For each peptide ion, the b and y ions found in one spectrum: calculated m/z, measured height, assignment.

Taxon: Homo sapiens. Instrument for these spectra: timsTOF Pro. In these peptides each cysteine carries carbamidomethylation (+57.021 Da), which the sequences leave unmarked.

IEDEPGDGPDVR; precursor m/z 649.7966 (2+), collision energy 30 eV
[812.39, 100] = y(8),
[1056.46, 26] = y(10),
[487.20, 22] = b(4),
[543.29, 20] = y(5),
[358.16, 17] = b(3),
[715.34, 12] = y(7),
[941.43, 8] = y(9),
[274.19, 7] = y(2),
[658.32, 4] = y(6),
[756.30, 4] = b(7),
[243.13, 4] = b(2),
[584.26, 4] = b(5),
[1185.50, 3] = y(11),
[641.28, 2] = b(6),
[486.27, 2] = y(4),
[813.33, 2] = b(8),
[389.21, 1] = y(3),
[1025.41, 1] = b(10),
[1124.47, 1] = b(11),
[910.38, 1] = b(9)

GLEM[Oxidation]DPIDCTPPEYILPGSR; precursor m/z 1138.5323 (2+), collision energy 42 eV
[416.23, 100] = y(4),
[529.31, 72] = y(5),
[1128.60, 47] = y(10),
[562.22, 37] = b(5),
[887.38, 37] = b(8),
[642.39, 24] = y(6),
[805.46, 22] = y(7)

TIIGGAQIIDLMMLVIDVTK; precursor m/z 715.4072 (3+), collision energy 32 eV
[575.34, 100] = y(5),
[787.49, 78] = y(7),
[982.56, 77] = b(10),
[459.77, 49] = y(8)++,
[674.41, 47] = y(6),
[462.26, 44] = y(4),
[513.30, 44] = b(6),
[754.45, 40] = b(8),
[1357.72, 29] = b(13),
[347.23, 26] = y(3),
[1277.68, 22] = y(11),
[867.53, 21] = b(9),
[918.53, 13] = y(8),
[1049.57, 11] = y(9)

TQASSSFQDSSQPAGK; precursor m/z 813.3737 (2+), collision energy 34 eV
[789.37, 100] = y(8),
[230.11, 85] = b(2),
[917.43, 84] = y(9),
[562.25, 65] = b(6),
[674.35, 64] = y(7),
[372.22, 63] = y(4),
[709.32, 59] = b(7),
[1064.50, 58] = y(10),
[500.28, 57] = y(5),
[301.15, 53] = b(3),
[1238.56, 40] = y(12),
[475.21, 40] = b(5),
[1422.61, 37] = b(14),
[204.13, 37] = y(2),
[837.37, 35] = b(8),
[388.18, 32] = b(4),
[1151.53, 30] = y(11),
[952.40, 29] = b(9),
[1325.60, 28] = y(13),
[1396.63, 27] = y(14),
[1254.52, 20] = b(12),
[1126.46, 16] = b(11),
[1039.43, 5] = b(10),
[587.31, 5] = y(6)

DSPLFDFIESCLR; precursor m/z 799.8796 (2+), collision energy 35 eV
[413.20, 100] = b(4),
[675.30, 91] = b(6),
[664.31, 70] = y(5),
[1039.49, 63] = y(8),
[1186.56, 54] = y(9),
[924.46, 50] = y(7),
[822.37, 41] = b(7),
[777.39, 37] = y(6),
[560.27, 37] = b(5),
[300.12, 32] = b(3),
[535.27, 31] = y(4),
[935.45, 6] = b(8)